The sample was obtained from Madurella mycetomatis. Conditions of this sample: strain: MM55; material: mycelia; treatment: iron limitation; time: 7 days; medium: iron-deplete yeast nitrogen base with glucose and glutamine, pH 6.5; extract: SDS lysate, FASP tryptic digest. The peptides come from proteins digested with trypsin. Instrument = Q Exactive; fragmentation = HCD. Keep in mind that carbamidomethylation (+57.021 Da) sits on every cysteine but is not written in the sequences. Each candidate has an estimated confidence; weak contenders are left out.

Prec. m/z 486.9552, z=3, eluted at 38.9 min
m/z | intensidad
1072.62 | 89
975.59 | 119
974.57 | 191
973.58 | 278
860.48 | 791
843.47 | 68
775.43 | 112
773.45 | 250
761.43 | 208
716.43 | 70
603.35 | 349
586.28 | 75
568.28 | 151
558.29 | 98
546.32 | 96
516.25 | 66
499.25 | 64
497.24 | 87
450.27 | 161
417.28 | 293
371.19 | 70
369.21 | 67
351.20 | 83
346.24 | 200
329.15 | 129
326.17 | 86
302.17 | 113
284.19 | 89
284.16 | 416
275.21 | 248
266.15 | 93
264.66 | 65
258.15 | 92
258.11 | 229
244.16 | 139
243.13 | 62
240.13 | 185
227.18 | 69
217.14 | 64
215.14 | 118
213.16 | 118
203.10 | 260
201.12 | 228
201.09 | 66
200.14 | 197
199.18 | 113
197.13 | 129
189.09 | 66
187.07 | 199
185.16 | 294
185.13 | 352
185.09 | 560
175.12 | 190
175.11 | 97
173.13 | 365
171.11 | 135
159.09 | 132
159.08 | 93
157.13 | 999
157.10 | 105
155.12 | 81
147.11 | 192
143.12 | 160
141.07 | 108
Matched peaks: 147.11 -> y1 +K, 275.21 -> y2 +K, 346.24 -> y3 +A, 417.28 -> y4 +A, 546.32 -> y5 +E, 603.35 -> y6 +G, 302.17 -> y6(2+), 716.43 -> y7 +L, 773.45 -> y8 +G, 860.48 -> y9 +S, 973.58 -> y10 +I, 1072.62 -> y11 +V, 185.13 -> b2 +AL, 264.66 -> y5-H2O(2+), 843.47 -> y9-NH3, 369.21 -> b4-H2O, 157.13 -> a2, 240.13 -> internal ISG-H2O, 258.11 -> internal GEA, 258.15 -> internal ISG, 329.15 -> internal GEAA, 371.19 -> internal LGEA
Match: ALTTVISGLGEAAKK
Chance of being right: 99%
Formula: C64H115N17O21
Precursor mass error: -1.1 ppm
Protein: Thioredoxin-like protein (MMYC01_209015, A0A175VRP7)
Location: 120-134
Species: Madurella mycetomatis